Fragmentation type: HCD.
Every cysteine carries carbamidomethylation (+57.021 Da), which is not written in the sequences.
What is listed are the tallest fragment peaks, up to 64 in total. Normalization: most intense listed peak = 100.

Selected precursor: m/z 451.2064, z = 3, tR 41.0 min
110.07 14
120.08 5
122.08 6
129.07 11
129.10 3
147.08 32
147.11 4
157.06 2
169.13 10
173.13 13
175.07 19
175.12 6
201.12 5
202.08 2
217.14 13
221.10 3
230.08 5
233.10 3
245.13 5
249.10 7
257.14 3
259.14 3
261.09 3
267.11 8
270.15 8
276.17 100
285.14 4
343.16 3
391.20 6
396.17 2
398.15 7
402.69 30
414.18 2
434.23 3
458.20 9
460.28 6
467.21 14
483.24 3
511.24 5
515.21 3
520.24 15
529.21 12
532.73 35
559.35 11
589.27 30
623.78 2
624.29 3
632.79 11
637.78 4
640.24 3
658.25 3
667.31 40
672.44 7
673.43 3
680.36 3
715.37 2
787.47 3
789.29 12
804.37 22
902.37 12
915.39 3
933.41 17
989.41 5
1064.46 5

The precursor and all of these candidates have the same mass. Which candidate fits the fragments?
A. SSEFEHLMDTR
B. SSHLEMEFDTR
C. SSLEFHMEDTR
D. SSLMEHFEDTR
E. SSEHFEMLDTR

(D)
b and y ions matched to peaks: 6 for A, 7 for B, 9 for C, 14 for D and 6 for E.

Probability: 99%
Annotated peaks: 175.12 y1, 276.17 y2, 391.20 y3, 520.24 y4, 667.31 y5, 804.37 y6, 402.69 y6^2, 933.41 y7, 467.21 y7^2, 1064.46 y8, 532.73 y8^2, 589.27 y9^2, 632.79 y10^2, 175.07 b2, 259.14 y2-NH3, 915.39 y7-H2O, 458.20 y7-H2O^2, 623.78 y10-H2O^2, 157.06 b2-H2O, 270.15 b3-H2O, 147.08 a2, 173.13 internal SL-CO, 201.12 internal SL, 217.14 internal LM-CO, 233.10 internal ME-CO, 245.13 internal LM, 249.10 internal EH-H2O, 257.14 internal HF-CO, 261.09 internal ME, 267.11 internal EH, 285.14 internal HF, 396.17 internal EHF-H2O, 398.15 internal MEH, 414.18 internal EHF, 511.24 internal LMEH, 529.21 internal HFED, 110.07 immonium H, 120.08 immonium F, 624.29 y10-H2O^2+i